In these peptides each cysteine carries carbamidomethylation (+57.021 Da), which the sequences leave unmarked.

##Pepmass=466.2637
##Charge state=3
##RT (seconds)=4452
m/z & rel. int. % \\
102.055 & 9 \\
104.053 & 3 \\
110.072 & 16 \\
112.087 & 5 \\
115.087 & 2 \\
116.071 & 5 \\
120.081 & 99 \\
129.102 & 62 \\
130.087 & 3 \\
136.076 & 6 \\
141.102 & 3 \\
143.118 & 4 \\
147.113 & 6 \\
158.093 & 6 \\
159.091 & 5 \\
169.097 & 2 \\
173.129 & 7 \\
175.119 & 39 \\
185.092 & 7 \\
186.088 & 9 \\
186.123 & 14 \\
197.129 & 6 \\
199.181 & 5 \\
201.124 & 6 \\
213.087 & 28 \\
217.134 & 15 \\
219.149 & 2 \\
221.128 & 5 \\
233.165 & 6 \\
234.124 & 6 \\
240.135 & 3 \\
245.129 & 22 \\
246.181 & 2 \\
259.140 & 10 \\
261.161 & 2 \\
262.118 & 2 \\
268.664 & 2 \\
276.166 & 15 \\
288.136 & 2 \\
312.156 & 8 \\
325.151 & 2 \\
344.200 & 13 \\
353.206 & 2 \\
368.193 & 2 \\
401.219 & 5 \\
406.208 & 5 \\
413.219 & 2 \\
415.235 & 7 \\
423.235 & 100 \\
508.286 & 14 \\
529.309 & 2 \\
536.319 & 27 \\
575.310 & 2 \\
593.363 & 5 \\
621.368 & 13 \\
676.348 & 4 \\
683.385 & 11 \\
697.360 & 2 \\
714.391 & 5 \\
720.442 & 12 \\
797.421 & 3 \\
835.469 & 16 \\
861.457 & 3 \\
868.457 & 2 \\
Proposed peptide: GKPFVANFIFTR, 98%
Error: +2.1 ppm; Intensity explained: 59%; Backbone bonds with an ion: 8 of 11; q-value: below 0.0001; Protein: SCO1/SenC family protein (MXAN_7388, Q1CVS8); Residues: 113-124; Taxon: Myxococcus xanthus; Order not fixed by the main ion series: G1-K2, P3-V5
What each peak is: 112.087 imm(R-NH3) | 120.081 imm(F) | 158.093 y1-NH3 | 169.097 b2-NH3 | 175.119 y1 | 186.088 internal AN | 186.123 b2 | 217.134 internal PF-CO | 233.165 internal FI-CO | 234.124 internal NF-CO | 245.129 internal PF | 259.140 y2-NH3 | 261.161 internal FI | 262.118 internal NF | 268.664 y4^2 | 276.166 y2 | 406.208 y3-NH3 | 413.219 b4-NH3 | 415.235 internal PFVA | 423.235 y3 | 529.309 b5 | 536.319 y4 | 676.348 internal PFVANF | 683.385 y5 | 697.360 b7-NH3 | 714.391 b7 | 797.421 y6 | 861.457 b8 | 868.457 y7

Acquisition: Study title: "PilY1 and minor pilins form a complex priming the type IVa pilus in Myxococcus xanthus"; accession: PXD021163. The sample was obtained from Myxococcus xanthus DK 1622. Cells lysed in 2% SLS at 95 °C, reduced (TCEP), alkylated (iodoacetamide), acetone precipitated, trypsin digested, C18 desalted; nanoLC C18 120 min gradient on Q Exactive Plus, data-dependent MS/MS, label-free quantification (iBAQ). Proteins were subjected to digestion with trypsin.